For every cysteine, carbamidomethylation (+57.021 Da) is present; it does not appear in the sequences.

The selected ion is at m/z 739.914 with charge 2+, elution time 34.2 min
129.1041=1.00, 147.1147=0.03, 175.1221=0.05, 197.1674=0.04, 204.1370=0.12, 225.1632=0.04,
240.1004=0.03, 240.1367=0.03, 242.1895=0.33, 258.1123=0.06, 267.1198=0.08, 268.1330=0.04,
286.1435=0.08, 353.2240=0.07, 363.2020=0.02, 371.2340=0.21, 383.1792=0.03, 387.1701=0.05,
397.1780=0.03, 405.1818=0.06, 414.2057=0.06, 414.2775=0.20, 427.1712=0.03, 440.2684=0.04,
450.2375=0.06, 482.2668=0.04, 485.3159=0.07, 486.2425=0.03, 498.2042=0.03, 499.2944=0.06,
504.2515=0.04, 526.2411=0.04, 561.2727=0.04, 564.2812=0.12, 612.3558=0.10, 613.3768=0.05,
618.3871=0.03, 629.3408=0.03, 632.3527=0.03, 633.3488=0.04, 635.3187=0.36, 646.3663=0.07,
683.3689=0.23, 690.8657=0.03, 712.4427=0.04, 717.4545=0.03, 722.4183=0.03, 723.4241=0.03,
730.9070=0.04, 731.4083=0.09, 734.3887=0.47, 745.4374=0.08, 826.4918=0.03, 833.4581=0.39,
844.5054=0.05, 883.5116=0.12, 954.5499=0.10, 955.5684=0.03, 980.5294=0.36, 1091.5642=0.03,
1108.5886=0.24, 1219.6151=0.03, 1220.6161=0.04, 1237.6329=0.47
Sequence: LKEQFVVANSSTR
Certainty: 99%
Alternatives: none found
PTMs: none
Monoisotopic mass: 1477.7889 Da
Intensity explained: 60%
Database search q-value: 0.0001
Neutral mass: 1477.813 Da
Annotation: 175.1221: y1+ | 225.1632: b2-NH3+ | 240.1004: int. EQ-H2O | 242.1895: b2+ | 258.1123: int. EQ | 353.2240: b3-H2O+ | 363.2020: y3+ | 371.2340: b3+ | 387.1701: int. EQF-H2O | 405.1818: int. EQF | 450.2375: y4+ | 482.2668: b4-NH3+ | 499.2944: b4+ | 504.2515: int. EQFV | 564.2812: y5+ | 629.3408: b5-NH3+ | 635.3187: y6+ | 646.3663: b5+ | 683.3689: y12++ | 730.9070: p-H2O++ | 734.3887: y7+ | 745.4374: b6+ | 826.4918: b7-H2O+ | 833.4581: y8+ | 844.5054: b7+ | 980.5294: y9+ | 1091.5642: y10-NH3+ | 1108.5886: y10+ | 1219.6151: y11-H2O+ | 1220.6161: y11-NH3+ | 1237.6329: y11+

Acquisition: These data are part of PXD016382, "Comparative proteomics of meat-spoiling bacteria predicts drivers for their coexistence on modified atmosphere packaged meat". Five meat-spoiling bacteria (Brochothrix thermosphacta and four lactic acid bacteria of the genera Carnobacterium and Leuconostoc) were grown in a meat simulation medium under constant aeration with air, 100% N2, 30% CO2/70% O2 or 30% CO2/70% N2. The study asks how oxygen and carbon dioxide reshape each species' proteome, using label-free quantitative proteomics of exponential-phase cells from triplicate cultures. Protein digestion was performed with trypsin. Spectra from Q Exactive HF-X, fragmentation method HCD.